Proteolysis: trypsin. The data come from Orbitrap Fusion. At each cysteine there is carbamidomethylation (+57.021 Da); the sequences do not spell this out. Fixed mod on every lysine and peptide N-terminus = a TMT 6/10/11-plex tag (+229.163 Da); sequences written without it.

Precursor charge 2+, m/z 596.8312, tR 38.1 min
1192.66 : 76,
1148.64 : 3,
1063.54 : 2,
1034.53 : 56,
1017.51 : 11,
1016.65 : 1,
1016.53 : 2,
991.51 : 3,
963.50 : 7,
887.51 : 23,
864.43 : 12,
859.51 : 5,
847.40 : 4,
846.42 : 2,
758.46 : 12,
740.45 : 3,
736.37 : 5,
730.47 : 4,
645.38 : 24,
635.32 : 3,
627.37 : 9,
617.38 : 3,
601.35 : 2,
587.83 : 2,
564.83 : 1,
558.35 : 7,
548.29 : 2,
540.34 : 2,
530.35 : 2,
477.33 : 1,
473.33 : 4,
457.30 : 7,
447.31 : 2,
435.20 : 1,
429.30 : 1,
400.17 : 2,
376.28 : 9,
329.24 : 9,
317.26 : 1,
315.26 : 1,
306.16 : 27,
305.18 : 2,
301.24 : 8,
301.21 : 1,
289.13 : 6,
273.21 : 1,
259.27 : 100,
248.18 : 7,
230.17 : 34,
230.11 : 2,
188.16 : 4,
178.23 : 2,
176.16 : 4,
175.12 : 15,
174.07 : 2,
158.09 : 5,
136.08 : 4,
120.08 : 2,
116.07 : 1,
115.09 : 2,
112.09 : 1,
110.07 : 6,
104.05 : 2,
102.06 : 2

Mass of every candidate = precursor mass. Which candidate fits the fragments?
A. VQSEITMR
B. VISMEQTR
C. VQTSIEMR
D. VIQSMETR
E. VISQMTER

C

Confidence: 99%
Peaks accounted for: 1192.66 = p, 230.17 = intact tag, 306.16 = y(2), 645.38 = b(4), 887.51 = b(6), 175.12 = y(1), 864.43 = y(7), 758.46 = b(5), 627.37 = b(4)-H2O, 329.24 = b(1), 301.24 = a(1), 457.30 = b(2), 558.35 = b(3), 289.13 = y(2)-NH3, 158.09 = y(1)-NH3, 859.51 = a(6), 736.37 = y(6), 730.47 = a(5), 847.40 = y(7)-NH3, 740.45 = b(5)-H2O, 635.32 = y(5), 617.38 = a(4), 587.83 = p-H2O(2+), 846.42 = y(7)-H2O, 540.34 = b(3)-H2O, 530.35 = a(3), 102.06 = imm E, 548.29 = y(4), 104.05 = imm M, 429.30 = a(2), 435.20 = y(3), 112.09 = imm R-NH3